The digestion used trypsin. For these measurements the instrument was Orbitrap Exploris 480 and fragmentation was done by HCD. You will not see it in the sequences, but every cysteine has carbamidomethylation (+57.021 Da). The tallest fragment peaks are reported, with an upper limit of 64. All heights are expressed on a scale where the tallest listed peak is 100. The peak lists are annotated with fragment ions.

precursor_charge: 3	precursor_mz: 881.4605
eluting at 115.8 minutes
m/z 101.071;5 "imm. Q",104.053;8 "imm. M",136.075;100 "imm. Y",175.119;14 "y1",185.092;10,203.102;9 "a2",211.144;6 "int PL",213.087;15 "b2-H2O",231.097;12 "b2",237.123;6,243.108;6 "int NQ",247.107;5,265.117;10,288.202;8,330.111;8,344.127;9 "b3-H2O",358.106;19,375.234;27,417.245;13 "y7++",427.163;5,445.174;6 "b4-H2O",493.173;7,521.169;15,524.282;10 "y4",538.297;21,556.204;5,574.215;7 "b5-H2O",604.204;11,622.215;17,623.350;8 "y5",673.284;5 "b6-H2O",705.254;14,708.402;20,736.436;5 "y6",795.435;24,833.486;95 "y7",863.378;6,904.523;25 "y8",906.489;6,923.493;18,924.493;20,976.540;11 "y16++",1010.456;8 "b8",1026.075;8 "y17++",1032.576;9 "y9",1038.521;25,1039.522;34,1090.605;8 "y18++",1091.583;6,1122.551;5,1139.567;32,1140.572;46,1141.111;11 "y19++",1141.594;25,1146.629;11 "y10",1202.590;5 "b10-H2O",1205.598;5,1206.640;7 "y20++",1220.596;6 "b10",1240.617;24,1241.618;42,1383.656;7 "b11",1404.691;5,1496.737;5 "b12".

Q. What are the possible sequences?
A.
  ETMTEVYRPLYLNQAPLVFTTR - 99%

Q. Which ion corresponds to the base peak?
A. The signal at m/z 136.075 is annotated imm. Y: the immonium ion of tyrosine.

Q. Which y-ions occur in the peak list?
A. y1, y4, y5, y6, y7, y8, y9, y10, y16, y17, y18, y19 and y20.

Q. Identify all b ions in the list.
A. b2, b8, b10, b11 and b12.

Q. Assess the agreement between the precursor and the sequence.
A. With a calculated m/z of 881.4597, the error comes to +0.9 ppm.